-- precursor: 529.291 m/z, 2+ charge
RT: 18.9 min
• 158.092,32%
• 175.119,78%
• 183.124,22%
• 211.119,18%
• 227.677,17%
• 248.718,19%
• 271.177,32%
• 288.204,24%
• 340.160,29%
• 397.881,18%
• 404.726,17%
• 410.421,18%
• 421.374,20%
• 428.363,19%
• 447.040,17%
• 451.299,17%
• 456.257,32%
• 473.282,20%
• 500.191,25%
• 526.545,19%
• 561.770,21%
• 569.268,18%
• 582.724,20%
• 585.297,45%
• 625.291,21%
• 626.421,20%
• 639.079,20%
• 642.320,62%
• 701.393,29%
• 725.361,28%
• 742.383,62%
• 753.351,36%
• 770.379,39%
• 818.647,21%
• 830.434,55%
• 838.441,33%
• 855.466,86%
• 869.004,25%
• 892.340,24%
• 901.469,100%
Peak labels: [(175.119, "y1"), (288.204, "y2"), (473.282, "y4"), (701.393, "y6"), (830.434, "y7"), (901.469, "y8"), (456.257, "b4"), (585.297, "b5"), (642.320, "b6"), (770.379, "b7"), (158.092, "y1-NH3"), (271.177, "y2-NH3"), (211.119, "b2-NH3"), (340.160, "b3-NH3"), (625.291, "b6-NH3"), (753.351, "b7-NH3"), (742.383, "a7")]
Top hit: RAEVEGQLR
Reliability: high
Modifications: none
Calculated mass: 1056.5676 Da
Explained intensity: 57%
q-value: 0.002
Protein: Rootletin (MGAL_10B000947, A0A8B6DRF6)
Position in protein: 134-142
Taxon: Mytilus galloprovincialis
Observed mass: 1056.567 Da

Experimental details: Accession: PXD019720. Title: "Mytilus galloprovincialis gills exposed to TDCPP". Organism of origin: Mytilus galloprovincialis. Proteins were subjected to digestion with trypsin. Source instrument: LTQ Orbitrap Elite.